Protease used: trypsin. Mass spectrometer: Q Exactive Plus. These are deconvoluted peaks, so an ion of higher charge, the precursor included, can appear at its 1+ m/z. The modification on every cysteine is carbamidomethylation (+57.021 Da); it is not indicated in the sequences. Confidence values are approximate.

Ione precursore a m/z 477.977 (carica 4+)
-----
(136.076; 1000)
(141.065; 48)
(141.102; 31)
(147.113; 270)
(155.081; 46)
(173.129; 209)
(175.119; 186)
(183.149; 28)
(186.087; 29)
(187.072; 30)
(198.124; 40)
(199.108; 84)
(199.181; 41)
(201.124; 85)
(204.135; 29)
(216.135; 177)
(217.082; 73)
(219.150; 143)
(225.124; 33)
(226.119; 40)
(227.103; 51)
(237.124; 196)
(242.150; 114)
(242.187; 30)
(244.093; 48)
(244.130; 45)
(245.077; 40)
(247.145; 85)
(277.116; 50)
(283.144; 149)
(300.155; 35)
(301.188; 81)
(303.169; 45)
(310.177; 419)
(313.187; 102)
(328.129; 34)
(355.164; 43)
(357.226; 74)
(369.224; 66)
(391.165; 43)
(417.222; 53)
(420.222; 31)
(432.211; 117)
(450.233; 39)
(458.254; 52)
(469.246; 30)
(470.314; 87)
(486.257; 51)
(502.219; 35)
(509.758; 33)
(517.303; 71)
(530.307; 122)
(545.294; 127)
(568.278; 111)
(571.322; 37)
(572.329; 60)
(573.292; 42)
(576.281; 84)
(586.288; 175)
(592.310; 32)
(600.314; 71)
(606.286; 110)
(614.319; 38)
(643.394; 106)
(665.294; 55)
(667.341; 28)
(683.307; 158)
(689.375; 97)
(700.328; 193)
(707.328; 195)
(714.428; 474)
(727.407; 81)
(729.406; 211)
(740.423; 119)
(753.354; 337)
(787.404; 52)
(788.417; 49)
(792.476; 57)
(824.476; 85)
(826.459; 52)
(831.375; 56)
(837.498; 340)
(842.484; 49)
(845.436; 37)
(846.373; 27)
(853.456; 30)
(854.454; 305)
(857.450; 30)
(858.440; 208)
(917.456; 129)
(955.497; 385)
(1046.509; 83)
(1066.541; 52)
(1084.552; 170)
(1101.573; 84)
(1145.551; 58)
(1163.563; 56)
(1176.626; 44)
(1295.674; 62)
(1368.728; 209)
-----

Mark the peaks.
147.11 (y1 +K) | 310.18 (y2 +Y) | 586.29 (y4 +EF) | 700.33 (y5 +N) | 216.14 (b2 +SK) | 303.17 (b3 +S) | 432.21 (b4 +E) | 545.29 (b5 +I) | 788.42 (b7 +KD) | 917.46 (b8 +E) | 1046.51 (b9 +E) | 568.28 (y4-18) | 683.31 (y5-17) | 846.37 (y6-17) | 198.12 (b2-18) | 199.11 (b2-17) | 450.23 (b8-18^2+) | 517.30 (a5) | 391.17 (internal-NEF) | 486.26 (internal-EIKD) | 502.22 (internal-KDEE) | 136.08 (immonium Y)

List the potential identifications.
SKSEIKDEEYNEFYK
Confidence in the match: 0.99

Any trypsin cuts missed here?
2 skipped, after K2 and K6.